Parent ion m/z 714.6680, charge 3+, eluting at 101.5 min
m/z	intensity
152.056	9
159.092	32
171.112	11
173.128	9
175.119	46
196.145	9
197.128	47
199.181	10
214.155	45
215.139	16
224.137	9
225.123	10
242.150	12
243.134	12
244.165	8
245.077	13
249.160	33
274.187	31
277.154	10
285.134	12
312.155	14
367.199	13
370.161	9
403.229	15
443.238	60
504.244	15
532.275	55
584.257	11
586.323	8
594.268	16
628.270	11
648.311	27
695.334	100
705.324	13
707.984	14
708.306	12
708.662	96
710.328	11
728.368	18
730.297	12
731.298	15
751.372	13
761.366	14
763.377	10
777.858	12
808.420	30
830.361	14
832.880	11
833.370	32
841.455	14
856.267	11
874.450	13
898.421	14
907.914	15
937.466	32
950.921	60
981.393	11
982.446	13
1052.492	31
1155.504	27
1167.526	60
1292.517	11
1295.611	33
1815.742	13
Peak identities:
- 175.12: y1 +R
- 274.19: y2 +V
- 403.23: y3 +E
- 532.28: y4 +E
- 695.33: y5 +Y
- 808.42: y6 +L
- 937.47: y7 +E
- 1052.49: y8 +D
- 1167.53: y9 +D
- 584.26: y9++
- 1295.61: y10 +K
- 648.31: y10++
- 777.86: y12++ +C(cam)V
- 950.92: y15++ +SMQ
- 242.15: b2 +QL
- 832.88: y13-H2O++
- 833.37: y13-NH3++
- 224.14: b2-H2O
- 225.12: b2-NH3
- 312.16: b3-NH3
- 730.30: b6-H2O
- 830.36: b7-NH3
- 594.27: b10-H2O++
- 214.16: a2
- 708.66: precursor-H2O+++
- 215.14: int. EL-CO
- 243.13: int. EL
- 245.08: int. DE
- 249.16: int. LY-CO
- 277.15: int. LY
Peptide call: QLSMQC(cam)VKDDELYEEVR (99%)
Modified residues: carbamidomethylation on C6; Monoisotopic mass: 2140.9769 Da; Mass error: +2.5 ppm; Bond coverage: 12 of 16; Protein's organism: Homo sapiens; Neutral mass: 2140.982 Da; Order not fixed by the main ion series: Q1-L2, S3-Q5, C6-V7

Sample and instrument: Organism: Homo sapiens. Experimental condition: material: peripheral blood mononuclear cell nuclear extract; treatment: none (nuclear proteome); extract: nuclear extract, FASP digest; method: label-free, SAX fractionation; fraction: SAX pH 3. Ions fragmented via HCD.